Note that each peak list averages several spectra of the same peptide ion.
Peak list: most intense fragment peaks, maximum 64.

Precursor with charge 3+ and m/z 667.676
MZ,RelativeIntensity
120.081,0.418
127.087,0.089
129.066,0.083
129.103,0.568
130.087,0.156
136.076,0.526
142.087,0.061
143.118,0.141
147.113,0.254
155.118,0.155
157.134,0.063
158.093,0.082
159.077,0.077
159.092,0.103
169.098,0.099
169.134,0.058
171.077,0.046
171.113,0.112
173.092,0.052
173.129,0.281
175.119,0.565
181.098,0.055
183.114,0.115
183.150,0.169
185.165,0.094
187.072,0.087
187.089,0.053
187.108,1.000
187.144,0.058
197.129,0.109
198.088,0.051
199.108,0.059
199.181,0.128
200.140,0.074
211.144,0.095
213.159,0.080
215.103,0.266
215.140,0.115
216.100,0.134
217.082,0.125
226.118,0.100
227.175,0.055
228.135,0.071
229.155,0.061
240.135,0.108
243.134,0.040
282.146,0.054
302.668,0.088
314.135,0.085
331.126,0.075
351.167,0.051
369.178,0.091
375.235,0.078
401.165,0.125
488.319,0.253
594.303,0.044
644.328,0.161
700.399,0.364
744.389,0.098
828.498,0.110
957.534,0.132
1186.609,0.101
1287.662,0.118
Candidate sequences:
  DVEGISITGGN[Deamidated]EKPDISIR, 99%
Monoisotopic mass: 2000.0062 Da | Bond coverage: 11 of 18 | Residues the ladder does not order: D1-V2, E3-G4, S6-I7, G9-N11, P14-D15, S17-I18
Explained peaks: 175.119 -> y1; 375.235 -> y3; 488.319 -> y4; 700.399 -> y6; 828.498 -> y7; 957.534 -> y8; 1186.609 -> y11; 1287.662 -> y12; 644.328 -> y12 2+; 744.389 -> y14 2+; 215.103 -> b2; 401.165 -> b4; 158.093 -> y1-NH3; 187.108 -> a2; 198.088 -> int(TGG-H2O); 216.100 -> int(TGG); 331.126 -> int(TGGN[Deamidated])

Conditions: Source organism: Escherichia coli. Dissociation method: HCD.